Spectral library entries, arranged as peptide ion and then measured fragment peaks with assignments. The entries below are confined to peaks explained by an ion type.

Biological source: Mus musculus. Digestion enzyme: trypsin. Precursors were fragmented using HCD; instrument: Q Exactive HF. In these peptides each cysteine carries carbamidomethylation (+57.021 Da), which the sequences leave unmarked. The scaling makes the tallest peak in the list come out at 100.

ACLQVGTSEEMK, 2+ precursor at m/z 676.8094
129.102 31 y1-H2O
130.086 12 y1-NH3
133.043 6 imm. C(cam)
141.065 5 int GT-H2O
147.112 23 y1
159.076 25 int GT
204.079 24 a2
217.081 5 int SE
232.074 100 b2
242.149 20 int LQ
246.127 13 int CL-CO
274.121 7 int CL
278.153 18 y2
345.158 18 b3
346.123 7 int SEE
389.184 8 y3-H2O
402.180 10 int CLQ
407.194 8 y3
473.213 8 b4
536.237 7 y4
623.266 16 y5
724.313 8 y6
763.328 5 y7-H2O
781.336 65 y7
862.392 4 y8-H2O
880.404 45 y8
990.445 5 y9-H2O
991.435 22 y9-NH3
1008.460 15 y9
1121.544 23 y10
Probability correct: 0.99

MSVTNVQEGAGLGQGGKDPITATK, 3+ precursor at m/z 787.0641
129.102 92 y1-H2O
130.085 23 y1-NH3
147.112 45 y1
159.112 9 int SV-CO
186.122 27 int GK
187.106 10 int SV
191.084 37 a2
201.068 57 b2-H2O
201.122 20 int VT
215.138 20 int IT
216.098 40 int TN
219.079 52 b2
228.133 12 int VQ
248.159 43 y2
258.106 10 int QE
297.154 11 int VTN-H2O
300.136 62 b3-H2O
315.127 9 int QEG
315.164 26 int VTN
319.194 26 y3
401.181 9 b4-H2O
419.190 8 b4
420.242 39 y4
630.381 100 y6
671.861 8 y14(2+)
735.895 32 y16(2+)
745.403 22 y7
800.417 30 y17(2+)
855.438 20 y18-H2O(2+)
855.935 28 y18-NH3(2+)
864.443 11 y18(2+)
987.534 36 y10
1021.520 11 y21(2+)
1172.617 49 y12
1285.697 9 y13
1342.744 9 y14
1470.774 9 y16
Probability correct: 0.99

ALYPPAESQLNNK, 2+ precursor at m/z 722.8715
129.102 73 y1-H2O
130.086 19 y1-NH3
136.075 100 imm. Y
147.112 27 y1
157.133 33 a2
169.097 4 int PA
185.128 24 b2
195.114 5 int PP
200.138 17 int LN-CO
228.134 4 int LN
233.126 15 int YP-CO
261.123 4 int YP
261.155 10 y2
395.193 4 int PPAE
500.752 24 y9(2+)
549.281 60 y10(2+)
703.376 9 y6
742.377 4 b7
832.422 5 y7
903.455 11 y8
1000.501 41 y9
1097.553 49 y10
Probability correct: 0.99

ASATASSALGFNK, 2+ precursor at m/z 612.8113
120.080 29 imm. F
129.102 100 y1-H2O
130.086 17 y1-NH3
131.081 31 a2
141.065 16 b2-H2O
145.097 45 int AT-CO
147.112 55 y1
155.081 31 int AT-H2O
159.076 70 b2
171.112 10 int LG
173.091 40 int AT
212.102 72 b3-H2O
230.112 30 b3
244.127 14 y2-NH3
261.154 54 y2
313.149 46 b4-H2O
384.185 11 b5-H2O
408.221 13 y3
465.241 67 y4
578.327 36 y5
649.360 17 y6
736.393 37 y7
823.428 93 y8
894.460 60 y9
995.508 37 y10
Probability correct: 0.99

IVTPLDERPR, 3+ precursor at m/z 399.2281
158.091 19 y1-NH3
175.118 100 y1
185.164 79 a2
213.158 22 b2
272.171 55 y2
279.160 77 y4(2+)
326.169 13 int PLD
433.227 12 y7-NH3(2+)
441.741 79 y7(2+)
492.264 53 y8(2+)
532.795 11 y9-H2O(2+)
540.288 14 y4-NH3
541.795 20 y9(2+)
557.312 12 y4
655.313 14 y5-NH3
672.340 10 y5
768.393 12 y6-NH3
Probability correct: 0.99